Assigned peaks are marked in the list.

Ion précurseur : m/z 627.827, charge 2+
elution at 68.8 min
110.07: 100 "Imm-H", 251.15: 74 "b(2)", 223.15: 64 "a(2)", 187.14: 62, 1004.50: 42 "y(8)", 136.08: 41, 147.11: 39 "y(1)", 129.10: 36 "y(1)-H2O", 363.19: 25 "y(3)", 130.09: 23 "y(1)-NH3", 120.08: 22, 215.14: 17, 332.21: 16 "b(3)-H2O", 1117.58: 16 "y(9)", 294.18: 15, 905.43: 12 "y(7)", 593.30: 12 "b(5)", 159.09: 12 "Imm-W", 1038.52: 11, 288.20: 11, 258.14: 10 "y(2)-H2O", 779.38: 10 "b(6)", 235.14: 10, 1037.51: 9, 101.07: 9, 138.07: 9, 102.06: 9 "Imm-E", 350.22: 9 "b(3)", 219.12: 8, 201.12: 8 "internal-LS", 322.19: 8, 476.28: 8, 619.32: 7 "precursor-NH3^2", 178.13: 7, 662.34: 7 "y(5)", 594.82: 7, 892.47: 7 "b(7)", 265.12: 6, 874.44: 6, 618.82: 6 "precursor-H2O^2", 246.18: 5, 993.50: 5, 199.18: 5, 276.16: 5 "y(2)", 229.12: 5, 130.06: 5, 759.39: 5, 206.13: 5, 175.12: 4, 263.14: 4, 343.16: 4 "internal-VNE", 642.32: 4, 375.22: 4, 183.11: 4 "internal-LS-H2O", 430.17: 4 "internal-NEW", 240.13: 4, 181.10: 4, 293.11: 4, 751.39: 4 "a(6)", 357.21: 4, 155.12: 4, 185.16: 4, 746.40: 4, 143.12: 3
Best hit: HLVNEWLSEK [0.99]
Modifications: none
Theoretical neutral mass: 1253.6404 Da
Source protein: Inactive histone-lysine N-methyltransferase 2E (KMT2E, Q8IZD2)
Protein positions: 733-742
Stretches of unproven order: N4-E5

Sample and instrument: Organism of origin: Homo sapiens. Experimental condition: strain: K562; treatment: none (nuclear proteome); extract: nuclear extract, FASP digest; method: label-free, SAX fractionation; fraction: SAX pH 6. Digest: trypsin. Fragment ions were generated by HCD.